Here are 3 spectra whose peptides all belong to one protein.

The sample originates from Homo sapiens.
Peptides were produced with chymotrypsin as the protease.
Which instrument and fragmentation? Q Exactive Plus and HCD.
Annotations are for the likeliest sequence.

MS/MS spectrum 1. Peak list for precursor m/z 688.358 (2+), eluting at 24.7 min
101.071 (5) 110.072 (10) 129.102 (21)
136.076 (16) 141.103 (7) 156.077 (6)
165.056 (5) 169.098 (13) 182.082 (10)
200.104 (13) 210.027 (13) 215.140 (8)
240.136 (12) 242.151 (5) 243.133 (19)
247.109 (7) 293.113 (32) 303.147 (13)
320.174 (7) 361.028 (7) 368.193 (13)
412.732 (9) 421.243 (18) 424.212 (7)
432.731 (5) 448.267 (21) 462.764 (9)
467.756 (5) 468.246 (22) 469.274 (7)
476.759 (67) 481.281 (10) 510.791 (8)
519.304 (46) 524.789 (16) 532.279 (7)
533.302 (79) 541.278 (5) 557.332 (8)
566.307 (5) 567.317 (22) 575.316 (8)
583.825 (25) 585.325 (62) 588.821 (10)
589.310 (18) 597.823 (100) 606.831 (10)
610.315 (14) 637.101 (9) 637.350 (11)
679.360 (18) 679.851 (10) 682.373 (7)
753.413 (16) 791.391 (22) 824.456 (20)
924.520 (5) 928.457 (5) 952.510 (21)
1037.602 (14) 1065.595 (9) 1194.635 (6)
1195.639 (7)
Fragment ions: 182.082 is y1; 424.212 is y3; 791.391 is y7; 928.457 is y8; 606.831 is y10(2+); 320.174 is b2; 448.267 is b3; 585.325 is b4; 682.373 is b5; 753.413 is b6; 824.456 is b7; 412.732 is b7(2+); 952.510 is b8; 476.759 is b8(2+); 1065.595 is b9; 533.302 is b9(2+); 1194.635 is b10; 597.823 is b10(2+); 293.113 is y2-18; 1195.639 is y10-17; 303.147 is b2-17; 567.317 is b4-18; 467.756 is b8-18(2+); 468.246 is b8-17(2+); 524.789 is b9-17(2+); 588.821 is b10-18(2+); 589.310 is b10-17(2+); 557.332 is a4; 924.520 is a8; 1037.602 is a9; 679.360 is parent-18(2+); 679.851 is parent-17(2+); 141.103 is PA-28 internal; 169.098 is PA internal; 200.104 is AQ internal; 215.140 is LE-28 internal; 240.136 is PAA internal; 242.151 is QL internal; 243.133 is LE internal; 368.193 is PAAQ internal; 610.315 is PAAQLE internal; 101.071 is imm(Q); 110.072 is imm(H); 136.076 is imm(Y)
ID: YRKHPAAQLEY, probability 99%

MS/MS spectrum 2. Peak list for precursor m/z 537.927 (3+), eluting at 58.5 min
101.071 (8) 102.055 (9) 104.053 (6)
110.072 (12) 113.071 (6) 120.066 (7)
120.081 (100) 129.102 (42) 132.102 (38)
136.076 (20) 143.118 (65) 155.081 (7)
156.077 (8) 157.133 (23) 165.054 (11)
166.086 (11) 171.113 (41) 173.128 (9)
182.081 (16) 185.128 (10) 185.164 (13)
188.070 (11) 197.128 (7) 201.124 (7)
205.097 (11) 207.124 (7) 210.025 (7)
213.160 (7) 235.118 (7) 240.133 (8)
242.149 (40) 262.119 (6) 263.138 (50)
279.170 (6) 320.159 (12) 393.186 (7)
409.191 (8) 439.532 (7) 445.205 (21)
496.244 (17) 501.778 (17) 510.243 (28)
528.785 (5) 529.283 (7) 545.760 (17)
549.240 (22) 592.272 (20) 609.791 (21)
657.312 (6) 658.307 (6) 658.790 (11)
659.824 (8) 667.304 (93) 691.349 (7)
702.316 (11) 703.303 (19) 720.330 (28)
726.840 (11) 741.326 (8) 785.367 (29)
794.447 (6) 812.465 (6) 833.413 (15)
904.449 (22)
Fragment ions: 132.102 is y1; 279.170 is y2; 409.191 is b3; 205.097 is b3(2+); 657.312 is b5; 785.367 is b6; 393.186 is b6(2+); 510.243 is b8(2+); 545.760 is b9(2+); 609.791 is b10(2+); 667.304 is b11(2+); 658.307 is b11-18(2+); 658.790 is b11-17(2+); 549.240 is PHAQD internal; 101.071 is imm(Q); 110.072 is imm(H); 120.081 is imm(F)
ID: DRHFTQPHAQDFL, probability 99%

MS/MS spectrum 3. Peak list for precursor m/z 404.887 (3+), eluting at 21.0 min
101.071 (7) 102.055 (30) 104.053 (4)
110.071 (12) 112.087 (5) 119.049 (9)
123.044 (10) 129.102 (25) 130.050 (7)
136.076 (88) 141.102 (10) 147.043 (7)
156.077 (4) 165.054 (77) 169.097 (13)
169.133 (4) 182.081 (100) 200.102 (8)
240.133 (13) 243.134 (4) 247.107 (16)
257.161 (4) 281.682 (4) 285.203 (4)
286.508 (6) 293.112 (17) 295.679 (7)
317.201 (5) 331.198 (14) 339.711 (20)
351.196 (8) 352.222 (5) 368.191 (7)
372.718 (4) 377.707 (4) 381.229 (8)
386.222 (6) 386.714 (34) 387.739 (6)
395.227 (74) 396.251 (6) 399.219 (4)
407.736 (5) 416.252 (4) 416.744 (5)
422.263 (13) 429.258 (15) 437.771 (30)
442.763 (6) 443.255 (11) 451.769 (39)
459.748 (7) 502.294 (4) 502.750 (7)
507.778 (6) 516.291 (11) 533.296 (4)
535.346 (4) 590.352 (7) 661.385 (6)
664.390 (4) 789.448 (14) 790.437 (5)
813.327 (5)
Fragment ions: 182.081 is y1; 285.203 is b2; 422.263 is b3; 590.352 is b5; 295.679 is b5(2+); 661.385 is b6; 331.198 is b6(2+); 789.448 is b7; 395.227 is b7(2+); 451.769 is b8(2+); 516.291 is b9(2+); 293.112 is y2-18; 386.222 is b7-18(2+); 386.714 is b7-17(2+); 442.763 is b8-18(2+); 443.255 is b8-17(2+); 507.778 is b9-17(2+); 141.102 is PA-28 internal; 169.097 is PA internal; 200.102 is AQ internal; 240.133 is PAA internal; 243.134 is LE internal; 368.191 is PAAQ internal; 101.071 is imm(Q); 102.055 is imm(E); 110.071 is imm(H); 112.087 is imm(R-17); 136.076 is imm(Y)
ID: RKHPAAQLEY, probability 99%

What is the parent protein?
Malonate--CoA ligase ACSF3, mitochondrial (ACSF3, Q4G176).

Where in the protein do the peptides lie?
YRKHPAAQLEY (126-136), RKHPAAQLEY (127-136), DRHFTQPHAQDFL (305-317).

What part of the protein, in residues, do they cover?
The protein has 576 residues and they cover 24 of them (4%).